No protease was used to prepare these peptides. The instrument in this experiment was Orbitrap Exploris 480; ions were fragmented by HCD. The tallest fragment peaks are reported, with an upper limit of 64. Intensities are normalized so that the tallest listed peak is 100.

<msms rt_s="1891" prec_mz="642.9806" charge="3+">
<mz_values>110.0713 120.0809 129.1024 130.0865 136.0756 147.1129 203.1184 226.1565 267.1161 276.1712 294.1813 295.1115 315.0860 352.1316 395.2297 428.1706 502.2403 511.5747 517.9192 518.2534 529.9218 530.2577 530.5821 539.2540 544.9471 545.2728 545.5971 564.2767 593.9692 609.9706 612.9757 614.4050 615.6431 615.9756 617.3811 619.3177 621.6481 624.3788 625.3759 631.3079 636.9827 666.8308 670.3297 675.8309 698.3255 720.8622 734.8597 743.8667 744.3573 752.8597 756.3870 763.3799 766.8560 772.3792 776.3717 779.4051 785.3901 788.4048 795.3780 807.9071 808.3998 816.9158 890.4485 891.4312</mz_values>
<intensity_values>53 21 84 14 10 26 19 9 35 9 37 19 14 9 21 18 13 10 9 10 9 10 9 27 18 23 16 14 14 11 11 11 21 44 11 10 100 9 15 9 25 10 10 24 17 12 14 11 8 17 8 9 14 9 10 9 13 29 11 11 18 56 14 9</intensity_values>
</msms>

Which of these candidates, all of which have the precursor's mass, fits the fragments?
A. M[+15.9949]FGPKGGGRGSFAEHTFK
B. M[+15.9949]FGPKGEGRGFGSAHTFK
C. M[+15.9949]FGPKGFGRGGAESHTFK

The answer is C.

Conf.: 0.99
Interpreted peaks: {"y1": 147.1129, "y2": 294.1813, "y3": 395.2297, "y5": 619.3177, "y10^2": 545.2728, "y13^2": 675.8309, "y15^2": 788.4048, "y16^2": 816.9158, "y16^3": 544.9471, "y17^2": 890.4485, "y17^3": 593.9692, "b2": 295.1115, "b3": 352.1316, "b14^2": 698.3255, "b15^2": 766.8560, "y1-18": 129.1024, "y1-17": 130.0865, "y2-18": 276.1712, "y13-18^2": 666.8308, "y15-18^2": 779.4051, "y16-18^2": 807.9071, "y16-17^2": 808.3998, "a2": 267.1161, "precursor-64^3": 621.6481, "precursor-18^3": 636.9827, "PK internal": 226.1565, "H immonium": 110.0713, "F immonium": 120.0809}